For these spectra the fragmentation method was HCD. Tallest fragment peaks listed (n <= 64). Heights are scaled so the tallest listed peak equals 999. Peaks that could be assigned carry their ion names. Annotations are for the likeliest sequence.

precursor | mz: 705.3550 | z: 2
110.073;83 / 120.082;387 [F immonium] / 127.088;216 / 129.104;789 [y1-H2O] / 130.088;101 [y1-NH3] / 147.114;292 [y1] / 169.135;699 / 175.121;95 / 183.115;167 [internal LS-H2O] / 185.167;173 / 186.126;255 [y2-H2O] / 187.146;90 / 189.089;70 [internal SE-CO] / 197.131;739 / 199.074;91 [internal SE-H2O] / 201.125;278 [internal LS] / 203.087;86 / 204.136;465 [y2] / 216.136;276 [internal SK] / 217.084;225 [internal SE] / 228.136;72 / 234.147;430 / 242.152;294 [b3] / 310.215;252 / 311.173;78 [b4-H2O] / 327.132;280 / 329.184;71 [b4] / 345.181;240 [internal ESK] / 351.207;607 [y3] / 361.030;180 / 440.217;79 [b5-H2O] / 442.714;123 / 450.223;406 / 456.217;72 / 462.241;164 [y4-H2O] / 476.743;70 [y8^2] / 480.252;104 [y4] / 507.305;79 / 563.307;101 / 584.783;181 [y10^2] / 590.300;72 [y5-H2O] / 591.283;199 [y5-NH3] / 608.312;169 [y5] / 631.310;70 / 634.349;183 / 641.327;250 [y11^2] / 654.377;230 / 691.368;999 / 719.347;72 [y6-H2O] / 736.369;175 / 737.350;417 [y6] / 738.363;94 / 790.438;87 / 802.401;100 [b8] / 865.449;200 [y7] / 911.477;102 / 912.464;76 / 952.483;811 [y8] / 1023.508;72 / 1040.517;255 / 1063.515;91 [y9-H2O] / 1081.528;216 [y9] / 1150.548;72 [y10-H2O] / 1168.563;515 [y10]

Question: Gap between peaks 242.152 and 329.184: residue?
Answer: Spacing 87.032 -> serine (S), residue mass 87.032.

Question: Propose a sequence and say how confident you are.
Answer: GALSESKEQEFGK
Posterior probability: 99%

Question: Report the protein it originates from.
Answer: Protein MEMO1 (MEMO1, Q9Y316), residues 159 to 171.